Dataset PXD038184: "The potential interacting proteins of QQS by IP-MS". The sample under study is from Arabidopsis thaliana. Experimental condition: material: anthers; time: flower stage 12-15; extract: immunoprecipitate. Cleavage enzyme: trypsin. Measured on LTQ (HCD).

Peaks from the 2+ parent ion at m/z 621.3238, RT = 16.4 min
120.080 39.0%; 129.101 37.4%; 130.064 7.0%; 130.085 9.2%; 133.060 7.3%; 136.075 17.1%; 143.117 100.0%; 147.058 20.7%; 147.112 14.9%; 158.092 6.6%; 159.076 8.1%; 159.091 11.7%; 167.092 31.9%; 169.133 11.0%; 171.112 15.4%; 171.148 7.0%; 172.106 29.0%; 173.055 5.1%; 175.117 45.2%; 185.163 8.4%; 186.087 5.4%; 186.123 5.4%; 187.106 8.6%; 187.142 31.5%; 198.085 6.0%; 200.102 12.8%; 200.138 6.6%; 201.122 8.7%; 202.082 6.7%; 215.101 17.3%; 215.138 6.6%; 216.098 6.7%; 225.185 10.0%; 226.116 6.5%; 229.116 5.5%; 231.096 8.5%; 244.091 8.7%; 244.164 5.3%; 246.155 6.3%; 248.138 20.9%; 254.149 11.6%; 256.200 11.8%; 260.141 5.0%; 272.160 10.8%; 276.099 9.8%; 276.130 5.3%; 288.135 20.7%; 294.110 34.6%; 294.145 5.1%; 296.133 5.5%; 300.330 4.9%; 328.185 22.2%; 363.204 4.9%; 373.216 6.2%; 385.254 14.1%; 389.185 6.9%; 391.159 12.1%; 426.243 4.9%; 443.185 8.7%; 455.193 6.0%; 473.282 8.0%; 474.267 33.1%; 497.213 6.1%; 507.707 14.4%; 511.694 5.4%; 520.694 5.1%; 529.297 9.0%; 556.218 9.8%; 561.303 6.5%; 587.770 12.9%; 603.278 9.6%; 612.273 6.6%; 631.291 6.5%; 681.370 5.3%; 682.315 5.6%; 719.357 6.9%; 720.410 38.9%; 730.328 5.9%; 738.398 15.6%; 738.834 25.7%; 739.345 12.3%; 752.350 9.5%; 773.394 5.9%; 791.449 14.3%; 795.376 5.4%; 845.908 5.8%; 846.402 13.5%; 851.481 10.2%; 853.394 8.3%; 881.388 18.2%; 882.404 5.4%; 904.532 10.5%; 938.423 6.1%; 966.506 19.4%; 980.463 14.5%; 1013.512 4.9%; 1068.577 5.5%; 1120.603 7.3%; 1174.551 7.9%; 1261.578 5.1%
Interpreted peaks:
175.117 → y1+ +R
246.155 → y2+ +A
681.370 → y6+
738.398 → y7+ +G
851.481 → y8+ +L
426.243 → y8++
966.506 → y9+ +D
276.130 → b2+ +[Carbamidomethyl]-AF
391.159 → b3+ +D
158.092 → y1-NH3+
248.138 → a2+
120.080 → imm(F)
Leading candidate: [Carbamidomethyl]-AFDLGGHQIAR (prob. 0.65)